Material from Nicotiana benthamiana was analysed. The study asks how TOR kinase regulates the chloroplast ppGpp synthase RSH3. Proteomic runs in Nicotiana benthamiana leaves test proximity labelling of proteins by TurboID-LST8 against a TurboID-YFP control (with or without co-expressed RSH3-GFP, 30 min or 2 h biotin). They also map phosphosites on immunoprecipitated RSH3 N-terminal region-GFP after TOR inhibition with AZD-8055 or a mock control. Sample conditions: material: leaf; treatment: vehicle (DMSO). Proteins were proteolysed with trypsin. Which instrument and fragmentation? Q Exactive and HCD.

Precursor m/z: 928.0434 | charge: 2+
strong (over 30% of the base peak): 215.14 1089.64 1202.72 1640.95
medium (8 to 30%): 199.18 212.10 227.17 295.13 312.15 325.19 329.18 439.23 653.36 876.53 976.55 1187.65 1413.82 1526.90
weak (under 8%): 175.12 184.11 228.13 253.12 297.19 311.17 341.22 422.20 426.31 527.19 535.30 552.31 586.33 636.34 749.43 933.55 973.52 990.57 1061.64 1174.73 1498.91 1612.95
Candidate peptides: {"LLAGVTIAHGGVLPNINPV": 0.99}
Calculated mass: 1854.0727 Da; Precursor mass error: -0.3 ppm; Explained intensity: 87%; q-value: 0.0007; Peptide ends: one end was not made by the enzyme; Residues whose order the peaks leave open: A3-I7, A8-H9, P14-N15, P18-V19
Fragment assignments:
215.14 y2
1202.72 b13
1640.95 b17
1089.64 b12
212.10 int. PN
439.23 int. PNIN
1526.90 b16
329.18 y3
1413.82 b15
653.36 y6
325.19 int. LPN
876.53 b9
1187.65 y12
312.15 y3-17
199.18 a2
227.17 b2
990.57 b11
1498.91 a16
228.13 int. NI
1061.64 a12
311.17 y3-18
1174.73 a13
341.22 int. LAGV
933.55 b10
184.11 int. PN-28
636.34 y6-17
1612.95 a17